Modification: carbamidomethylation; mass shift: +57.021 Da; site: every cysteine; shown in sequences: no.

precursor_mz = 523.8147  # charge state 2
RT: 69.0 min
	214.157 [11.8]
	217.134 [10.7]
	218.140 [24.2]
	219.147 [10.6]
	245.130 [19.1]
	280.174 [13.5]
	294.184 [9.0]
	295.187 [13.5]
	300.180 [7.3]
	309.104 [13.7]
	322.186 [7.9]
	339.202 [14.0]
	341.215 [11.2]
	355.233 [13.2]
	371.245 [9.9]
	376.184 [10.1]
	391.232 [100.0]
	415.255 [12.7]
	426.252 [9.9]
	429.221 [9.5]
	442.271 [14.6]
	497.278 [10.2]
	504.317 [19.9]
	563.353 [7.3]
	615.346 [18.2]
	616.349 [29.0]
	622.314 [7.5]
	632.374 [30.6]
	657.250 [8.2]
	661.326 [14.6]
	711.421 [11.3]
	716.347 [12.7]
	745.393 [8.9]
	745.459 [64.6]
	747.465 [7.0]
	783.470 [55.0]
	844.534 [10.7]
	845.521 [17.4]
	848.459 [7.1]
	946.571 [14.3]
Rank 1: TTVLQLPFK 0.99
Formula: C50H83N11O13; Theoretical neutral mass: 1045.6172 Da; Intensity explained: 43%; Bonds covered: 6 of 8; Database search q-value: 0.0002; Measured neutral mass: 1045.615 Da
Interpreted peaks: 294.184: y2 +FK, 391.232: y3 +P, 504.317: y4 +L, 632.374: y5 +Q, 745.459: y6 +L, 844.534: y7 +V, 415.255: b4, 615.346: y5-NH3, 339.202: int(QLP), 341.215: int(VLQ), 355.233: int(LQL)

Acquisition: Enzyme: trypsin. The instrument used was timsTOF Pro.